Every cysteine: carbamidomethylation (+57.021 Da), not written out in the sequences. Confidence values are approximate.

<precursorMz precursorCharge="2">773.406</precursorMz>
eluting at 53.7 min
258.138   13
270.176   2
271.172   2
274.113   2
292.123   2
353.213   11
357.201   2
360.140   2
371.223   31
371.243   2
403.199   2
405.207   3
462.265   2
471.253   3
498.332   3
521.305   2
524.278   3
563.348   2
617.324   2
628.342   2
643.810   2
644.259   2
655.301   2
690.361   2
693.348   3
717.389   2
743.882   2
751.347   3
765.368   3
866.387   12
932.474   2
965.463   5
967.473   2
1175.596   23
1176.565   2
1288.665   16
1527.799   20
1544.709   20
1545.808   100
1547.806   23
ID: EKLPIVDDDFNLK
Reliability: very high
Molecular formula: C70H112N16O23 | Calculated monoisotopic mass: 1544.8086 Da | Bonds covered: 7 of 12 | Precursor neutral mass: 1544.797 Da
Matched peaks:
y4+ 521.305
y6+ 751.347
y7+ 866.387
y8+ 965.463
y10+ 1175.596
y11+ 1288.665
b2+ 258.138
b3+ 371.223
b11++ 643.810
b3-H2O+ 353.213
b5-H2O+ 563.348
precursor+ 1545.808

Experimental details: The digestion used trypsin.